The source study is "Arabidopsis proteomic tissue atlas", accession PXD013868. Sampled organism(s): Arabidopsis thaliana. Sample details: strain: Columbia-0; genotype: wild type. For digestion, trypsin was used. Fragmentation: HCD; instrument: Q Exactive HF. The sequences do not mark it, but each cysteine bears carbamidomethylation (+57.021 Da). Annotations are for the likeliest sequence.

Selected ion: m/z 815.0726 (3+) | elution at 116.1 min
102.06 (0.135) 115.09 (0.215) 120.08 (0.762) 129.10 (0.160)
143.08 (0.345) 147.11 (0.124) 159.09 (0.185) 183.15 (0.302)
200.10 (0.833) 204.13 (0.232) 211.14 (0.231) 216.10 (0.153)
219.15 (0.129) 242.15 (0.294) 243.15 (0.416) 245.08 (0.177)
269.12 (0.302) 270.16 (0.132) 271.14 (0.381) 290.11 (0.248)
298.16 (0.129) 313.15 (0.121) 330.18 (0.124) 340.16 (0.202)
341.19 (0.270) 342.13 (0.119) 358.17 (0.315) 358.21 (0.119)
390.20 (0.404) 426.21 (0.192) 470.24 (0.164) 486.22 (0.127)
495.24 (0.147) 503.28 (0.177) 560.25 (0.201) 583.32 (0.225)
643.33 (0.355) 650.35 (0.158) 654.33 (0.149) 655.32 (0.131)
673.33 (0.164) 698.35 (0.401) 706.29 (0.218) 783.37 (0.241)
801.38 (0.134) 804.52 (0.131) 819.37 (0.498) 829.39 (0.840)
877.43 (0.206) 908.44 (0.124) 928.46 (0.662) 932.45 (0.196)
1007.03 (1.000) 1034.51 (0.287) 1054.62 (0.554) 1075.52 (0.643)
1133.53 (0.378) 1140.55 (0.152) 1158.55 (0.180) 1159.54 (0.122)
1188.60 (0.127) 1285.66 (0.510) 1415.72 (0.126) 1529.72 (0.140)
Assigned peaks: {"147.11": "y1", "341.19": "y3", "470.24": "y4", "583.32": "y5", "698.35": "y6", "829.39": "y7", "928.46": "y8", "1075.52": "y9", "1188.60": "y10", "1285.66": "y11", "643.33": "y11++", "1529.72": "y13", "143.08": "b2", "200.10": "b3", "271.14": "b4", "358.17": "b5", "560.25": "b6", "673.33": "b7", "801.38": "b8", "1158.55": "b11", "129.10": "y1-H2O", "877.43": "y15-NH3++", "1034.51": "y17-H2O++", "340.16": "b5-H2O", "655.32": "b7-H2O", "783.37": "b8-H2O", "1140.55": "b11-H2O", "115.09": "a2", "243.15": "a4", "330.18": "a5", "183.15": "PL-CO internal", "211.14": "PL internal", "216.10": "GAS internal", "242.15": "IQ internal", "245.08": "DE internal", "290.11": "SW[+15.9949] internal", "342.13": "DEP internal", "358.21": "PLF internal", "486.22": "QLDE internal", "102.06": "immonium E", "120.08": "immonium F", "159.09": "immonium W"}
First choice: AAGASW[+15.9949]IQLDEPLFVMDLEGHK
Probability: 90%
Also possible: none
Mods: oxidation on W6
Elemental formula: C110H167N27O34S
Error: +2.9 ppm
Backbone bonds with an ion: 18 of 21
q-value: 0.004
Measured neutral mass: 2442.196 Da